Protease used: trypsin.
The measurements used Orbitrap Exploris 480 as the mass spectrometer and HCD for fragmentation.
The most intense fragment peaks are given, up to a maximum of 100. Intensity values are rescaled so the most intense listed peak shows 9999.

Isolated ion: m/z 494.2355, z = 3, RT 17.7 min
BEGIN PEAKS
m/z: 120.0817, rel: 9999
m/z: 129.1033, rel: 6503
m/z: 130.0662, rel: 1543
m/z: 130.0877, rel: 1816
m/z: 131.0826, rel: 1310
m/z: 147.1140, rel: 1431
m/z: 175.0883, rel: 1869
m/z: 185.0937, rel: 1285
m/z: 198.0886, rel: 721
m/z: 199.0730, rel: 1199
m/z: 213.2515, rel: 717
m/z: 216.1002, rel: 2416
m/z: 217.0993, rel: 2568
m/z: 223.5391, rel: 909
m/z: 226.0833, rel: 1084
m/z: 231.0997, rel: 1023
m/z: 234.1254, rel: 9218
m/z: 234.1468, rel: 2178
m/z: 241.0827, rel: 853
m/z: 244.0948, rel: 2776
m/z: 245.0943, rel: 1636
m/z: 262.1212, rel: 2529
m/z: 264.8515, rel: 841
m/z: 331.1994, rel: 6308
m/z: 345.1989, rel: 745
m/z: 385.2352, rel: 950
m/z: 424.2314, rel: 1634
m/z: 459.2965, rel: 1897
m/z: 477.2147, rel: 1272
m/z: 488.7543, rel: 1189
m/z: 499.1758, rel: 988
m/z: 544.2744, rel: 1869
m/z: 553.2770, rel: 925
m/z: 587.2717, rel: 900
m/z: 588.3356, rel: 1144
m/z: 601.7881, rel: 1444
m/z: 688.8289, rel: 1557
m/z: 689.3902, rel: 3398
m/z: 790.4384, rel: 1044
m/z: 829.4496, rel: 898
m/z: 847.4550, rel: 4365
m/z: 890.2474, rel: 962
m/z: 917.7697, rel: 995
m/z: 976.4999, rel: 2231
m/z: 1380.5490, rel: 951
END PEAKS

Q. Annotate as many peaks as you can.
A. imm(F) at 120.0817, y1-H2O at 129.1033, y1-NH3 at 130.0877, y1 at 147.1140, PS internal at 185.0937, NE-CO internal at 216.1002, NE-H2O internal at 226.0833, TE internal at 231.0997, a2 at 234.1254, y2 at 234.1468, NE internal at 244.0948, b2-NH3 at 245.0943, b2 at 262.1212, y3 at 331.1994, y6^2+ at 345.1989, y8^2+ at 424.2314, y4 at 459.2965, y9^2+ at 488.7543, y10-H2O^2+ at 544.2744, y10^2+ at 553.2770, y5 at 588.3356, y11-NH3^2+ at 601.7881, y6 at 689.3902, y7 at 790.4384, y8-H2O at 829.4496, y8 at 847.4550, y9 at 976.4999

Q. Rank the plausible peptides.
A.
  NFNEEGTTEKPSK 0.99

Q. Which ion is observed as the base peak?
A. The signal at m/z 120.0817 corresponds to imm(F), namely the immonium ion of phenylalanine.

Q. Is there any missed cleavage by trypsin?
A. None.

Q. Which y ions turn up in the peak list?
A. y1, y2, y3, y4, y5, y6, y7, y8, y9 and y10.